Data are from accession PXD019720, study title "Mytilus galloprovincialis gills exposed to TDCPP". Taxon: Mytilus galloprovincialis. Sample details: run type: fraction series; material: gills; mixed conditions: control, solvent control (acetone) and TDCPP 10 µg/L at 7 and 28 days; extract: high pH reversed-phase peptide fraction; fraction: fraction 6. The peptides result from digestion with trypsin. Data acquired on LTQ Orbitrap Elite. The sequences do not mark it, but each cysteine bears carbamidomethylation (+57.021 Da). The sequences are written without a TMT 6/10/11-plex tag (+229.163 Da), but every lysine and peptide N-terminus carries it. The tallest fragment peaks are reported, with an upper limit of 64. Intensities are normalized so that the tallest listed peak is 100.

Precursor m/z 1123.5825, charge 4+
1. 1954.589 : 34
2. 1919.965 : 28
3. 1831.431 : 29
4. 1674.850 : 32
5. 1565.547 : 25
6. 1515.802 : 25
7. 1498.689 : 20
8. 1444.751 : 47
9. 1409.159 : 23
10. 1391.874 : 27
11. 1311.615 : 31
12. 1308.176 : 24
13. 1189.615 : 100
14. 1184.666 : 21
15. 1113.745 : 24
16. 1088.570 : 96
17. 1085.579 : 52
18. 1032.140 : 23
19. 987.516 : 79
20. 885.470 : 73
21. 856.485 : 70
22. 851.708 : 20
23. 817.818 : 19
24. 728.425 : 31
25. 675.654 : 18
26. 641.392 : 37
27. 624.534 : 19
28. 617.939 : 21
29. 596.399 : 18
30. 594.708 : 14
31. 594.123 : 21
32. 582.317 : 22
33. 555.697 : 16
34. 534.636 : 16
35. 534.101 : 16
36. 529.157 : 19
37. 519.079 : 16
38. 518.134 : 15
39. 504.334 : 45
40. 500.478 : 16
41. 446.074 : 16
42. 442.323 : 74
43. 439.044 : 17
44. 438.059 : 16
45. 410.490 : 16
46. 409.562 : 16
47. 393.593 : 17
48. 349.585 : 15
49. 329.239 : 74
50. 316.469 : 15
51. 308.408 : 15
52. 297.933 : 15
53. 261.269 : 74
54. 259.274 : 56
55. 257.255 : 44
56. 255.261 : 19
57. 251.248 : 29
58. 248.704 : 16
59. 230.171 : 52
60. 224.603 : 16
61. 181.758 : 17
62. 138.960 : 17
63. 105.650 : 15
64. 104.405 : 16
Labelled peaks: y2 +QK 504.33; y3 +H 641.39; y4 +S 728.43; y6 +GA 856.49; y7 +M 987.52; y8 +T 1088.57; y9 +T 1189.62; y12 +AAI 1444.75; y13 +A 1515.80; y16(3+) +AGT 582.32; b1 +V 329.24; b2 +I 442.32; b4 +PG 596.40; b6 +CE 885.47; b8 +VT 1085.58; b9 +V 1184.67; intact tag 230.17
Interpretation: VIPGCEVTVGSDQEEGGKWPYAGTAAAITTMGASHQK
Confidence: 0.90
Molecular formula: C187[13C]12H315N48[15N]3O62S2 | Monoisotopic mass: 4490.2819 Da | Precursor error: +4.2 ppm | Matched intensity: 47% | Backbone bonds with an ion: 16 of 36 | From protein: Uncharacterized protein (MGAL_10B026695, A0A8B6EWP1) | Neutral mass: 4490.301 Da